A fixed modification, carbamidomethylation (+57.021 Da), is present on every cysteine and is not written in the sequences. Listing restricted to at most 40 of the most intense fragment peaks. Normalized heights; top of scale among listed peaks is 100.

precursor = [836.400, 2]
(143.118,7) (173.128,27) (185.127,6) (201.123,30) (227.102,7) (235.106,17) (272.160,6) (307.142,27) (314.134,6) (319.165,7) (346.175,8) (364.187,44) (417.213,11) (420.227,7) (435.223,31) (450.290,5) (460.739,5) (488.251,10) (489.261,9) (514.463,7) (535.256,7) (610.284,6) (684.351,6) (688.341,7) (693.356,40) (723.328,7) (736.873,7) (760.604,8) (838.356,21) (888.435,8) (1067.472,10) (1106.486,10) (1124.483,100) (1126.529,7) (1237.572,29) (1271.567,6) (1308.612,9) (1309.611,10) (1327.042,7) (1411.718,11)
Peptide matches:
  SLYALGTQDSTDICK - very strong
Modifications: only the fixed ones | Intensity explained: 71% | Protein match: Sorting nexin-6 (SNX6, Q9UNH7) | Organism: Homo sapiens | Observed mass: 1670.785 Da | Order not shown by the fragments: S1-L2, T7-Q8, S10-T11, C14-K15
Fragment matches: 173.128 (a2); 185.127 (AL internal); 201.123 (b2); 235.106 (YA internal); 272.160 (LGT internal); 307.142 (y2); 346.175 (b3-H2O); 364.187 (b3); 417.213 (b4-H2O); 420.227 (y3); 435.223 (b4); 535.256 (y4); 610.284 (y11-H2O 2+); 723.328 (y6); 838.356 (y7); 1067.472 (y9); 1106.486 (y10-H2O); 1124.483 (y10); 1237.572 (y11); 1308.612 (y12); 1309.611 (y12 13C)

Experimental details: organism=Homo sapiens. Experimental condition: strain: U2OS; material: whole cell lysate; method: SILAC (light vs heavy arginine), Q Exactive Top10 DDA. For these spectra the fragmentation method was HCD.